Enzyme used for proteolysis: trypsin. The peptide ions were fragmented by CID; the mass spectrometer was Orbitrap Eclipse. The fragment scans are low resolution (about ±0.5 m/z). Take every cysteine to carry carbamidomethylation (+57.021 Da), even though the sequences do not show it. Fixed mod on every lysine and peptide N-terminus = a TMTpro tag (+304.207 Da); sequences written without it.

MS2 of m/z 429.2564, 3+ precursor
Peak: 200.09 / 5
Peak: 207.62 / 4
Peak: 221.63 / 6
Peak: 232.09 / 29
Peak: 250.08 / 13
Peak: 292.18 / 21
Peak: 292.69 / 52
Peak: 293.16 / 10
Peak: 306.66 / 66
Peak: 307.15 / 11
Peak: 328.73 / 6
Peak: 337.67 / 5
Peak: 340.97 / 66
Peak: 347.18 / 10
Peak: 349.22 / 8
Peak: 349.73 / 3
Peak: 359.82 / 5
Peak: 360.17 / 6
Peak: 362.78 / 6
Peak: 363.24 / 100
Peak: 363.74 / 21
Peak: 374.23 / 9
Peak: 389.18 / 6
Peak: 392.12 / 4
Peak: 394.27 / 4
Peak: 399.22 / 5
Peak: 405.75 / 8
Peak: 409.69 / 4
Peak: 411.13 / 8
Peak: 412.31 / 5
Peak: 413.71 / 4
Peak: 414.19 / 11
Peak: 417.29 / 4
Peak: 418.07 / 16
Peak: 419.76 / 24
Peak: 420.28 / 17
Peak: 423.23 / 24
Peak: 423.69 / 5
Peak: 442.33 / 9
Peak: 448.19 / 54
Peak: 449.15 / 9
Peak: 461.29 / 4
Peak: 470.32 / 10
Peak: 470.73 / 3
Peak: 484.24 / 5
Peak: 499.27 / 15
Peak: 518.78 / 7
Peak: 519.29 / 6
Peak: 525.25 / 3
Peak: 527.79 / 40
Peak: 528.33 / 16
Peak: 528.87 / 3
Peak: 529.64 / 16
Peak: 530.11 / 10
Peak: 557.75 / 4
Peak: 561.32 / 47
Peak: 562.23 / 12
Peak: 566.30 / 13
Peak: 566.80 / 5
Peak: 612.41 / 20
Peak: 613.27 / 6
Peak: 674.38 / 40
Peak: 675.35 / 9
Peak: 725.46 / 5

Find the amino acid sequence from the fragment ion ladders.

The precursor sits at m/z 429.2564 with charge 3+, so the neutral mass is 1284.747 Da.

Here is the y series, read from the C-terminus and starting from water plus a proton (19.018):
y2 232.09: +213.07 = a gap that could be G + R, or N + V
y3 347.18: +115.09 = D
y4 448.19: +101.01 = T
y5 561.32: +113.13 = L/I
y6 674.38: +113.06 = L/I
Going from the last y ion to the whole peptide (MH+): 611.37 = a gap that could be C(+57.02) + F, or C(+57.02) + M(+15.99), after taking off the terminal +304.21

b ladder, starting at 1.007 for a proton, read from the N-terminus:
b1 442.33: +441.32 = H with the terminal +304.21
b2 499.27: +56.94 = G
b3 612.41: +113.14 = L/I
b4 725.46: +113.05 = L/I

These steps get as far as HGLLLTD[213.07 Da], leaving the gaps open. Any L could be I.

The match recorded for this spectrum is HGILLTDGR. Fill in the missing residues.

The gap of 213.07 is GR, calculated 213.123.
The peptide's calculated mass is 1284.747 Da.

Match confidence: near certain, 99%
Peak annotations: y2 232.09, y3 347.18, y4 448.19, y5 561.32, y6 674.38, y6++ 337.67, y7++ 394.27, b1 442.33, b2 499.27, b2++ 250.08, b3 612.41, b3++ 306.66, b4 725.46, b4++ 363.24, b5++ 419.76, b6++ 470.32, b7++ 527.79, y4 13C 449.15, y5 13C 562.23, b3 13C 613.27, y6 13C 675.35